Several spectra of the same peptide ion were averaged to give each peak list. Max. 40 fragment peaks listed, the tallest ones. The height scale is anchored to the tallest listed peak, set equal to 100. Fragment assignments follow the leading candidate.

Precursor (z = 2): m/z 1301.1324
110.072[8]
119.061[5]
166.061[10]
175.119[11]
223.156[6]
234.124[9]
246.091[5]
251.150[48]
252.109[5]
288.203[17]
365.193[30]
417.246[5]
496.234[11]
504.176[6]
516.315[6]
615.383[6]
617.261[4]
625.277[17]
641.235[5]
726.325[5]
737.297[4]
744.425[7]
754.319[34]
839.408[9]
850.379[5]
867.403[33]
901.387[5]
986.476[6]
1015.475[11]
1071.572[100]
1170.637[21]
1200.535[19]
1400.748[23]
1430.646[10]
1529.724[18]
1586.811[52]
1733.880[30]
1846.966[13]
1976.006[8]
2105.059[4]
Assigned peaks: y1 +R (175.119); y2 +I (288.203); y3 +E (417.246); y4 +V (516.315); y5 +V (615.383); y6 +E (744.425); y9 +PTE (1071.572); y10 +V (1170.637); y12 +VM (1400.748); y14 +GE (1586.811); y15 +F (1733.880); y16 +L (1846.966); y17 +E (1976.006); y18 +E (2105.059); b2 +LH (251.150); b6-H2O (737.297); b7-H2O (850.379); a2 (223.156); imm. H (110.072)
Interpretation: LHN(deam)MEELFGEVMVPTEEVVEIR - 0.99
Monoisotopic mass: 2600.2502 Da
Share of listed intensity explained: 60%
Bond coverage: 15 of 21
Order not shown by the fragments: L1-H2, N3-M4, G9-E10, V11-M12, P14-E16

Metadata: Source organism: Escherichia coli. The data were collected using HCD fragmentation.